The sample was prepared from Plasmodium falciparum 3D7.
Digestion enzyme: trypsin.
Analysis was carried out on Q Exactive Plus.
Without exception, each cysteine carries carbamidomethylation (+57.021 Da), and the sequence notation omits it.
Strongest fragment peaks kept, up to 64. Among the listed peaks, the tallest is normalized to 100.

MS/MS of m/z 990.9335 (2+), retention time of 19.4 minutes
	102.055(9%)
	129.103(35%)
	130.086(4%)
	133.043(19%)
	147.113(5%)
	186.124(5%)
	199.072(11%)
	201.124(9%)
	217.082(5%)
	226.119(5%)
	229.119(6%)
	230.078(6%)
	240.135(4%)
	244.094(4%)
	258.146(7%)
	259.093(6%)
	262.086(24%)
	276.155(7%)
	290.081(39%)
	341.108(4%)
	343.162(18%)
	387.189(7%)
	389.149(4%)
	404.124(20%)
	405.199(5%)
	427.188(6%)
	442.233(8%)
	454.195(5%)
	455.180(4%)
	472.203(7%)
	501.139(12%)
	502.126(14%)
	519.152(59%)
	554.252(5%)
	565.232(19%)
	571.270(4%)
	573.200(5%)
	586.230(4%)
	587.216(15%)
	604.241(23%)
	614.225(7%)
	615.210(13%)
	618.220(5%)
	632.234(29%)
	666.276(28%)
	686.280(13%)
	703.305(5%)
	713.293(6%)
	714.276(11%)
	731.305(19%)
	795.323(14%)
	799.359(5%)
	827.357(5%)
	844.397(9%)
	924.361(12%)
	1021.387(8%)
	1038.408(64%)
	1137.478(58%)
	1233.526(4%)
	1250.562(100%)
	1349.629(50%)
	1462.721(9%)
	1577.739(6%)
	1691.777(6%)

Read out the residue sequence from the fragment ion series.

Given a precursor m/z of 990.9335 and a charge of 2+, the neutral mass equals 1979.852 Da.

y series, reading in from the C-terminus, initial value water plus a proton (19.018):
y1 147.113: +128.095 = K
y2 276.155: +129.042 = E
y3 405.199: +129.044 = E
y4 565.232: +160.033 = C(+57.02)
y5 666.276: +101.044 = T
y6 795.323: +129.047 = E
y7 924.361: +129.038 = E
y8 1038.408: +114.047 = N
y9 1137.478: +99.070 = V
y10 1250.562: +113.084 = L/I
y11 1349.629: +99.067 = V
y12 1462.721: +113.092 = L/I
y13 1577.739: +115.018 = D
y14 1691.777: +114.038 = N
Final y -> MH+: 289.08 = a gap consistent with C(+57.02) + E

b-ion series, N-terminus onward, starting at 1.007 (a proton):
b2 290.081: +289.074 = a gap consistent with C(+57.02) + E
b3 404.124: +114.043 = N
b4 519.152: +115.028 = D
b5 632.234: +113.082 = L/I
b6 731.305: +99.071 = V
b7 844.397: +113.092 = L/I

The steps fix <289.074>NDLVLVNEETCEEK, where a mass stands for residues that they leave open. Leu and Ile weigh the same, so both are written L.

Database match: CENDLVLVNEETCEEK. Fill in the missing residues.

The gap of 289.074 is C(+57.02)E, calculated 289.073.
Total: 1979.845 Da calculated, 1979.852 Da from the precursor.

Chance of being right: 99%
Peak assignments: 147.113 -> y1 | 276.155 -> y2 | 405.199 -> y3 | 565.232 -> y4 | 666.276 -> y5 | 795.323 -> y6 | 924.361 -> y7 | 1038.408 -> y8 | 1137.478 -> y9 | 1250.562 -> y10 | 1349.629 -> y11 | 1462.721 -> y12 | 1577.739 -> y13 | 1691.777 -> y14 | 290.081 -> b2 | 404.124 -> b3 | 519.152 -> b4 | 632.234 -> b5 | 731.305 -> b6 | 844.397 -> b7 | 129.103 -> y1-H2O | 130.086 -> y1-NH3 | 258.146 -> y2-H2O | 387.189 -> y3-H2O | 1021.387 -> y8-NH3 | 1233.526 -> y10-NH3 | 501.139 -> b4-H2O | 502.126 -> b4-NH3 | 614.225 -> b5-H2O | 615.210 -> b5-NH3 | 713.293 -> b6-H2O | 714.276 -> b6-NH3 | 827.357 -> b7-NH3 | 133.043 -> a1 | 262.086 -> a2 | 604.241 -> a5 | 703.305 -> a6 | 201.124 -> int. DL-CO | 229.119 -> int. DL | 230.078 -> int. ND | 244.094 -> int. EN | 259.093 -> int. EE | 343.162 -> int. NDL | 442.233 -> int. NDLV | 472.203 -> int. ENDL | 102.055 -> E immonium